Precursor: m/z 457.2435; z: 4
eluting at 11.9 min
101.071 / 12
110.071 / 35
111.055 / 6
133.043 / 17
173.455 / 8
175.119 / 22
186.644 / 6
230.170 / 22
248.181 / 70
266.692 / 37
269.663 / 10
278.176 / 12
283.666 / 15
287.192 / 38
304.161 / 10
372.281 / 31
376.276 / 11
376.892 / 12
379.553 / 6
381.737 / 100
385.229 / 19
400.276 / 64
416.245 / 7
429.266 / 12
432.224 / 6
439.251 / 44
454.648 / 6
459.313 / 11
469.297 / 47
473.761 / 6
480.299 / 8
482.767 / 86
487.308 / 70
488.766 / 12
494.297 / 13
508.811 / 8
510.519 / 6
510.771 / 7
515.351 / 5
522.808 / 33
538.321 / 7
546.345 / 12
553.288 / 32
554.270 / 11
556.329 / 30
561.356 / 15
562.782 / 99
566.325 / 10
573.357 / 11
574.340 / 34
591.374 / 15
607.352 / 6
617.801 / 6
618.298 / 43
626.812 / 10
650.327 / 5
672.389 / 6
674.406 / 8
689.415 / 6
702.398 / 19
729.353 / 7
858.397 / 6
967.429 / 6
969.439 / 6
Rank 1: [TMT6plex]-GLSSQC[Carbamidomethyl]SN[Deamidated]TEK[TMT6plex]R
Certainty: high
Alternatives: none
Modifications: a TMT 6/10/11-plex tag on the N-terminus, carbamidomethylation on C6, deamidation on N8 and a TMT 6/10/11-plex tag on K11 | Matched intensity: 65% | From protein: Semenogelin-2 (SEMG2, Q02383) | Taxon: Homo sapiens | Precursor neutral mass: 1824.945 Da
Annotation: 101.071 -> immonium Q, 133.043 -> immonium C(cam), 175.119 -> y1, 230.170 -> tag ion, 266.692 -> y2^2+, 287.192 -> b1, 372.281 -> a2, 381.737 -> y4^2+, 400.276 -> b2, 439.251 -> y5^2+, 459.313 -> a3, 469.297 -> b3-H2O, 473.761 -> y6-H2O^2+, 482.767 -> y6^2+, 487.308 -> b3, 515.351 -> y2-NH3, 546.345 -> a4, 554.270 -> y7-NH3^2+, 556.329 -> b4-H2O, 562.782 -> y7^2+, 574.340 -> b4, 617.801 -> y8-H2O^2+, 618.298 -> y8-NH3^2+, 626.812 -> y8^2+, 674.406 -> a5, 702.398 -> b5

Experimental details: The origin of the sample is Homo sapiens. Sample details: material: sperm from semen; clinical group: normal. The peptides come from proteins digested with trypsin. Instrument used: Orbitrap Fusion. Fragmentation used: HCD.